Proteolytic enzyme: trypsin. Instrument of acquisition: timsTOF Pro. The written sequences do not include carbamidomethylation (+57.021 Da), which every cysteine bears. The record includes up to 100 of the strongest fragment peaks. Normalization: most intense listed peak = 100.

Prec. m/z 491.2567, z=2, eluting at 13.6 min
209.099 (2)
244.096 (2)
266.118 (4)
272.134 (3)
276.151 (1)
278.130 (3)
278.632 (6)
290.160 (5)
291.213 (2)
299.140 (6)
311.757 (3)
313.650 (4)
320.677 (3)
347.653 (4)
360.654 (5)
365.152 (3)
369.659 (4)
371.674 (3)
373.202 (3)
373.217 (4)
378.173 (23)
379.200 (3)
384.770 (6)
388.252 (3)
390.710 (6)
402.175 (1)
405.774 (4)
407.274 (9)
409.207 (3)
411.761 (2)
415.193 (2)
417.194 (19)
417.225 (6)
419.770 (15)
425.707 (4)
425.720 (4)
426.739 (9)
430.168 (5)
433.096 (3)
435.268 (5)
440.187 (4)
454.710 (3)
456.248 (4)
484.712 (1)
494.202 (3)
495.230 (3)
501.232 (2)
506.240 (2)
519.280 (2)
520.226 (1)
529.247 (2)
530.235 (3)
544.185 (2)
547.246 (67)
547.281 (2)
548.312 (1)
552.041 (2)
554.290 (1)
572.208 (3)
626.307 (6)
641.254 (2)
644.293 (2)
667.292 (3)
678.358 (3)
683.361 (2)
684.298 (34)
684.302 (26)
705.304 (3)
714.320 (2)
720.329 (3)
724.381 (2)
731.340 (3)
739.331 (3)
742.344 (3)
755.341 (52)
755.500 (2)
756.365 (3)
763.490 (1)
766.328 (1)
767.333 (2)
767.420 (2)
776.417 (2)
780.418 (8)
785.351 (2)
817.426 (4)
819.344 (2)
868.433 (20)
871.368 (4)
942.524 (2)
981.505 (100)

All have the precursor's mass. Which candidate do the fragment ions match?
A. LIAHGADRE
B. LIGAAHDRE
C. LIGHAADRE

A: LIAHGADRE. b and y ions with a match: 7 for A, 5 for B and 4 for C.

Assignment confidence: probable, 95%
Interpreted peaks:
y7-17^2+	369.659
y7^2+	378.173
a4	407.274
y8-18^2+	425.707
b4	435.268
y5	547.246
b7	678.358
y6	684.302
y7	755.341
b8-17	817.426
y8	868.433
precursor	981.505